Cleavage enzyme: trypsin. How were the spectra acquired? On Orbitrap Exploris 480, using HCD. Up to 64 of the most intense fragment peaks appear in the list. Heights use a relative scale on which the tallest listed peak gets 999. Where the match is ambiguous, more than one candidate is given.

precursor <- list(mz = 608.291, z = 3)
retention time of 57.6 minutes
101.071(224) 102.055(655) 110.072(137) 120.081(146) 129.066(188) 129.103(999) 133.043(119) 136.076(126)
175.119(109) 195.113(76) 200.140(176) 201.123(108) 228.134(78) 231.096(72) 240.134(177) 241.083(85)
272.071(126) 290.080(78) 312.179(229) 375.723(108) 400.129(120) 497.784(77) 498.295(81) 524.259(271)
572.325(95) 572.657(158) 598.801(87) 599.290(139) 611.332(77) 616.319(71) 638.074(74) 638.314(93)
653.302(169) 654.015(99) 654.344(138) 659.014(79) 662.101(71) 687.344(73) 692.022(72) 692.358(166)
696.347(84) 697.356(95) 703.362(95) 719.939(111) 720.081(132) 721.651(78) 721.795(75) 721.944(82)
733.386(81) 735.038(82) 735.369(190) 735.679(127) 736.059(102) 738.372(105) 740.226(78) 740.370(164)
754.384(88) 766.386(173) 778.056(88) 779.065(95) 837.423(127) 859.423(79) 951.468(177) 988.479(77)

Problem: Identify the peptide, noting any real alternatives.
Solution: EC(+57.02)QLNNLNALEPDHR
ID confidence: 0.99

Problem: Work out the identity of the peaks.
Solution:
- 101.071: immonium Q
- 102.055: a1
- 110.072: immonium H
- 133.043: immonium C(cam)
- 175.119: y1
- 272.071: b2-H2O
- 290.080: b2
- 312.179: y2
- 400.129: b3-H2O
- 524.259: y4
- 638.314: y11-NH3²⁺
- 653.302: y5
- 703.362: y12²⁺
- 766.386: y6
- 837.423: y7
- 951.468: y8

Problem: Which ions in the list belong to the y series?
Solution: y1, y2, y4, y5, y6, y7, y8 and y12.